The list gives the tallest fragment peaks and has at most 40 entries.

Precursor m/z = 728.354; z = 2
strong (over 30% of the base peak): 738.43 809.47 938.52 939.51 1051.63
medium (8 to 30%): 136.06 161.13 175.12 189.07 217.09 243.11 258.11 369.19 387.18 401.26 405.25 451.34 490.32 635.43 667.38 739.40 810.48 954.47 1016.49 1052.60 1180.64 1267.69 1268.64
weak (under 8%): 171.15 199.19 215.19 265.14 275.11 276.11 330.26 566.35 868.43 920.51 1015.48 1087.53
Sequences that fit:
1. TSSEIEAATDYIR - very strong
Modifications: none | Theoretical neutral mass: 1454.6889 Da | Source protein: Glutamine--fructose-6-phosphate aminotransferase [isomerizing] (Nmar_0323, A9A435) | Observed mass: 1454.693 Da | Order not fixed by the main ion series: T1-S2, Y11-I12
Assignments:
y1 175.12
y3 451.34
y4 566.35
y5 667.38
y6 738.43
y7 809.47
y8 938.52
y9 1051.63
y10 1180.64
y11 1267.69
b2 189.07
b3 276.11
b4 405.25
y8-H2O 920.51
b2-H2O 171.15
b3-H2O 258.11
b4-H2O 387.18
a2 161.13
a5 490.32
imm. Y 136.06
y6 isotope 739.40
y7 isotope 810.48
y8 isotope 939.51
y9 isotope 1052.60
y11 isotope 1268.64

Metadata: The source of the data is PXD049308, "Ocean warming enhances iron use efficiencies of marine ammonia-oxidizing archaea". This sample is of Nitrosopumilus maritimus SCM1 origin. Sample details: strain: SCM1; material: whole cells; medium: trace metal clean medium with 1 mM ammonia. Proteins were proteolysed with trypsin. Tandem mass spectra were obtained on Orbitrap Fusion. Expect fragment mass errors of up to 0.5 m/z.